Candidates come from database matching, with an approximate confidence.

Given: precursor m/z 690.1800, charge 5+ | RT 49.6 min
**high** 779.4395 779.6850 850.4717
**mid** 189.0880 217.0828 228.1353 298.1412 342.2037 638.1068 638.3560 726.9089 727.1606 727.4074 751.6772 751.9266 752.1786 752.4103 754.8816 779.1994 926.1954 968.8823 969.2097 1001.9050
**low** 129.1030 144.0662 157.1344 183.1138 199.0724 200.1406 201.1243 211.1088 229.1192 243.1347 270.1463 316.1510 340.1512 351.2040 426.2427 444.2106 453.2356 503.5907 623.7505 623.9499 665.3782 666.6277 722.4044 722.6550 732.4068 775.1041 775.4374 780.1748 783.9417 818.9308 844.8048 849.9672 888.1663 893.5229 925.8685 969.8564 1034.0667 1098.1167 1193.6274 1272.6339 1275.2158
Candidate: DTVQVELIPEKKGLFLKHVEYEVSSQRFK
Posterior probability: 99%
Modifications: none; Precursor error: +0.8 ppm; Source protein: Sorting nexin-8 (SNX8, Q9Y5X2); Protein positions: 75-103; Observed mass: 3445.864 Da
Labelled peaks:
| m/z | ion |
|---|---|
| 129.1030 | y1-H2O |
| 189.0880 | a2 |
| 199.0724 | b2-H2O |
| 217.0828 | b2 |
| 298.1412 | b3-H2O |
| 316.1510 | b3 |
| 342.2037 | internal VEL |
| 426.2427 | y7++ |
| 444.2106 | b4 |
| 503.5907 | y12+++ |
| 665.3782 | y5 |
| 732.4068 | y18+++ |
| 752.4103 | y6 |
| 754.8816 | y12++ |
| 775.1041 | y19+++ |
| 775.4374 | y19+++ isotope |
| 818.9308 | y13++ |
| 850.4717 | y21+++ |
| 888.1663 | y22+++ |
| 925.8685 | y23+++ |
| 926.1954 | y23+++ isotope |
| 968.8823 | y24+++ |
| 969.2097 | y24+++ isotope |
| 1001.9050 | y25+++ |
| 1034.0667 | y17++ |
| 1098.1167 | y18++ |
| 1272.6339 | y10 |
| 1275.2158 | y21++ |

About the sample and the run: Sample: Homo sapiens. Protease: trypsin. The method of fragmentation was HCD.